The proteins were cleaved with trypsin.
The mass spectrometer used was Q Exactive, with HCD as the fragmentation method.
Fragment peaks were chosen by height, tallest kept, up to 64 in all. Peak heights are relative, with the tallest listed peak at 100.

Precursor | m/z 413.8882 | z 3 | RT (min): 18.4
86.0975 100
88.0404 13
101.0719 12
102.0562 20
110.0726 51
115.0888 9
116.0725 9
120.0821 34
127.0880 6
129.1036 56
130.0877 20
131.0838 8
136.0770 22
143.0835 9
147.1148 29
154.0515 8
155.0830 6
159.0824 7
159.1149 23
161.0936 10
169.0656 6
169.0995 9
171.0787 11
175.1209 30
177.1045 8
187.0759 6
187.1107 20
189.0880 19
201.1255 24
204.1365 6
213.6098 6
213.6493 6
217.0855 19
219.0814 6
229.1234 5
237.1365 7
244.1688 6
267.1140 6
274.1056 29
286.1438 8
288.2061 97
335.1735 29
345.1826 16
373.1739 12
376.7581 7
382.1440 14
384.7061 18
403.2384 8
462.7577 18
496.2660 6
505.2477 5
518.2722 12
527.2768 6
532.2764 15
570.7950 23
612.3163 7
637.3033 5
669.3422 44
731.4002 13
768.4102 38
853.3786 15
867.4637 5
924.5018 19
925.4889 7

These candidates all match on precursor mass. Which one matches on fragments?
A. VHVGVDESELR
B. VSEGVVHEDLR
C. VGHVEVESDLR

B

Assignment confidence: 99%
Fragment assignments: imm L/I 86.10, imm D 88.04, imm E 102.06, imm H 110.07, a2 159.11, b2-18 169.10, y1 175.12, b2 187.11, int. SE-28 189.09, int. DL-28 201.13, int. SE 217.09, int. DL 229.12, int. VH 237.14, int. HE 267.11, int. SEG 274.11, int. EGV 286.14, y2 288.21, y5(2+) 335.17, a4 345.18, b4 373.17, y6(2+) 384.71, y3 403.24, y8(2+) 462.76, y9-18(2+) 518.27, y9(2+) 527.28, y4 532.28, y10(2+) 570.80, y5 669.34, y6 768.41, y7 867.46, y8 924.50